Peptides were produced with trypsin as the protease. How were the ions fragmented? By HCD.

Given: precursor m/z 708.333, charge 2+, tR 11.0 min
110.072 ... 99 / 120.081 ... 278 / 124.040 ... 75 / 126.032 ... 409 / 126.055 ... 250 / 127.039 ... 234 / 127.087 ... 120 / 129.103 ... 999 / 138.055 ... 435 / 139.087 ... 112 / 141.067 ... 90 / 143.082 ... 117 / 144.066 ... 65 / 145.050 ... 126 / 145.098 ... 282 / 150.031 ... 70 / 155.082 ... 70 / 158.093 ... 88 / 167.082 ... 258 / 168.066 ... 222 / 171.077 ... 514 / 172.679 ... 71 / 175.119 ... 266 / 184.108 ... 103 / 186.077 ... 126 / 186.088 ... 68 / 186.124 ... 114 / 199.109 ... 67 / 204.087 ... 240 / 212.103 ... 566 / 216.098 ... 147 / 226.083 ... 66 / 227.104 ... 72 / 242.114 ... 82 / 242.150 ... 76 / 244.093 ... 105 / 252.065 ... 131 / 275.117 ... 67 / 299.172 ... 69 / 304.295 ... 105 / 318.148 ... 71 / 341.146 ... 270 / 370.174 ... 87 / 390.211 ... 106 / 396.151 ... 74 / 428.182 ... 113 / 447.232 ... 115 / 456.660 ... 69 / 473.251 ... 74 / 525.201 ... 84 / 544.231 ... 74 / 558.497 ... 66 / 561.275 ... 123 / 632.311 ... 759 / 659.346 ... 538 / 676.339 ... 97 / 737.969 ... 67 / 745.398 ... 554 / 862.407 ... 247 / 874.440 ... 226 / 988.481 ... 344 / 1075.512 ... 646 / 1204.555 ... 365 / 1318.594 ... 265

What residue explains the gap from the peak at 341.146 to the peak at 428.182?
Delta = 87.036; match: serine (S) (residue mass 87.032).

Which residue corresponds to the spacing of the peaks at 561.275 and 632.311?
The separation is 71.036, consistent with alanine (A) at residue mass 71.037.

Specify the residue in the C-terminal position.
R = arginine.

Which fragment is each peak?
y1: 175.119
y4: 447.232
y5: 561.275
y6: 632.311
y7: 745.398
y8: 874.440
y9: 988.481
y10: 1075.512
y11: 1204.555
y12: 1318.594
b2: 212.103
b3: 341.146
b4: 428.182
y1-NH3: 158.093
b5-NH3: 525.201
a2: 184.108
internal IAN: 299.172

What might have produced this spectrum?
PNESNEIANANSR
P(correct): 0.99